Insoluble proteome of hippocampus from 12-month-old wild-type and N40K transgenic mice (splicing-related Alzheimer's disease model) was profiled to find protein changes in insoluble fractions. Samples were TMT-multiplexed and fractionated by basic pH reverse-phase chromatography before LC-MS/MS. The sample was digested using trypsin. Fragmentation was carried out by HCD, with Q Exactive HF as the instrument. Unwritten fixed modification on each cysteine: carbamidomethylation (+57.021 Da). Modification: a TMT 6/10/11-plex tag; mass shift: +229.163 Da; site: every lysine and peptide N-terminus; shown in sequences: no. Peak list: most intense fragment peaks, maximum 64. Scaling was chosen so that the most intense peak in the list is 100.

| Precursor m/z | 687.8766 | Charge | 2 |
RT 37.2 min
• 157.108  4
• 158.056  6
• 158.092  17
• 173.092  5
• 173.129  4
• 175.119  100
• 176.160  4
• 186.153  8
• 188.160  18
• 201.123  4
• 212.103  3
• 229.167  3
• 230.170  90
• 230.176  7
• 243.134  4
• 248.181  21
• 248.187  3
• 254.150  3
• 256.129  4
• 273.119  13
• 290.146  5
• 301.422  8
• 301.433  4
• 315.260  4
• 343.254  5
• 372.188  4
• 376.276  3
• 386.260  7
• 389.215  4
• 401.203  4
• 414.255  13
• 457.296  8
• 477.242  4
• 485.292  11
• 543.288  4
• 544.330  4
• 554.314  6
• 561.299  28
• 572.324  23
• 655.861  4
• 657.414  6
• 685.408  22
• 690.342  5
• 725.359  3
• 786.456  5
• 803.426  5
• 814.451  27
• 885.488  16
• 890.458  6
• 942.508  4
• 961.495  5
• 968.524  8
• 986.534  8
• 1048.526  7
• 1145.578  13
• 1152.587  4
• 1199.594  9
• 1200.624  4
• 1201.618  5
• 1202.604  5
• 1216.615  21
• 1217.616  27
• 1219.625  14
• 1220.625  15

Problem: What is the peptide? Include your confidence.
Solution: {"PSASLEATVDR": "very strong, 99%"}

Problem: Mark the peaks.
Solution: y_1 (175.119), whole tag (230.170), y_5 (561.299), b_6 (814.451), b_4 (572.324), b_5 (685.408), y_1-NH3 (158.092), b_7 (885.488), y_2-NH3 (273.119), b_2 (414.255), b_3 (485.292), b_8-H2O (968.524), b_8 (986.534), a_3 (457.296), a_2 (386.260), y_10 (1048.526), b_4-H2O (554.314), y_8 (890.458), a_5 (657.414), b_10 iso1 (1201.618), y_2 (290.146), y_9 (961.495), internal-AT (173.092), a_6 (786.456), y_7 (803.426), y_6 (690.342), internal-SL-CO (173.129), y_1-H2O (157.108), y_3-NH3 (372.188), y_3 (389.215), internal-ASLE (401.203), internal-SL (201.123), b_10 (1200.624), internal-LE (243.134), a_4 (544.330), y_5-H2O (543.288)

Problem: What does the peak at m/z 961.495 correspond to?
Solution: The ion observed at m/z 961.495 is y_9. It represents the last 9 residues (ASLEATVDR), charge 1+.